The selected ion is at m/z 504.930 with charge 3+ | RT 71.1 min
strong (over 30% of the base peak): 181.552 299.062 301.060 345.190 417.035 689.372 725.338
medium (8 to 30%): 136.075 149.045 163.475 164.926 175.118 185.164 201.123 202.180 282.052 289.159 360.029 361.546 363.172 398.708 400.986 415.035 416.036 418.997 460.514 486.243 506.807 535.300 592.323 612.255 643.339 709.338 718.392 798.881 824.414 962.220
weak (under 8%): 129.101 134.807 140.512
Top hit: C[Carbamidomethyl]SAHGVLVPGGFGVR [0.90]
Mods: carbamidomethylation on C1 | Share of listed intensity explained: 36% | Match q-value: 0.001 | Species: Mus musculus | Order taken from the database: C1-V6, G11-V14
Marked peaks:
y1 +R	175.118
y5	535.300
y6 +G	592.323
y7 +P	689.372
y7++	345.190
b6	612.255
b7 +L	725.338
b7++	363.172
b8 +V	824.414

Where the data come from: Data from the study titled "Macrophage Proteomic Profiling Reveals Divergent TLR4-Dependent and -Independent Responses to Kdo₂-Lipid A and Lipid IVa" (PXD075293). The sample under study is from Mus musculus. Sample details: strain: immortalized bone-marrow-derived macrophages (iBMDM); material: cells; genotype: AOAH knockout; treatment: Pam3CSK4 priming then transfected Kdo2-lipid A (double stimulation); time: 6 h priming then 24 h transfection. Digestion: trypsin. For these measurements the instrument was LTQ Orbitrap Elite and fragmentation was done by HCD.